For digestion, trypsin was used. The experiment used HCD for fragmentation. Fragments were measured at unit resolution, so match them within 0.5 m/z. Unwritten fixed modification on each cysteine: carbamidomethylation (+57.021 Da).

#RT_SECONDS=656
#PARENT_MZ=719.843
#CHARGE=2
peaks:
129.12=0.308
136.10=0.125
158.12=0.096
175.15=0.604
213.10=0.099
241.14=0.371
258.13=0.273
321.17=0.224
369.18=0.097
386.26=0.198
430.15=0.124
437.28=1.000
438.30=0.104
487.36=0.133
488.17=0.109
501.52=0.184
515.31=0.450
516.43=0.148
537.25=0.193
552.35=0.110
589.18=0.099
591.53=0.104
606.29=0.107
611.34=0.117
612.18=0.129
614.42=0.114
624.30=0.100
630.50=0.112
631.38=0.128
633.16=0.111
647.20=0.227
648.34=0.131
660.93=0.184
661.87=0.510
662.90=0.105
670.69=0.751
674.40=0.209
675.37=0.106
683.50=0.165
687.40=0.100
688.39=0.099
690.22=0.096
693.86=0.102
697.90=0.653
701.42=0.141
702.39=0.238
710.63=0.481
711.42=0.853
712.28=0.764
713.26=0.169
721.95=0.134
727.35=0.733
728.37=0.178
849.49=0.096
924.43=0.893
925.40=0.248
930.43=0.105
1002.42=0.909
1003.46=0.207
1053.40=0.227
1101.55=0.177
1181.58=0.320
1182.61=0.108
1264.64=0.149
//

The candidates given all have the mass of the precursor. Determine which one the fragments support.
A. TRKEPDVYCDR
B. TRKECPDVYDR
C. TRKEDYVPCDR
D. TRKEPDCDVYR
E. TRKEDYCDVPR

The answer is D, TRKEPDCDVYR. Looking at matched b and y ions, we get 13 for A, 12 for B, 11 for C, 18 for D and 11 for E.

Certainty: almost certain
Explained peaks:
175.15 → y1
437.28 → y3
552.35 → y4
712.28 → y5
924.43 → y7
1053.40 → y8
1181.58 → y9
591.53 → y9++
258.13 → b2
386.26 → b3
515.31 → b4
727.35 → b6
1002.42 → b8
1101.55 → b9
1264.64 → b10
158.12 → y1-NH3
321.17 → y2-NH3
241.14 → b2-NH3
369.18 → b3-NH3
487.36 → a4
710.63 → p-H2O++
136.10 → Imm-Y
438.30 → y3 M+1
516.43 → b4 M+1
713.26 → y5 M+1
728.37 → b6 M+1
925.40 → y7 M+1
1003.46 → b8 M+1
1182.61 → y9 M+1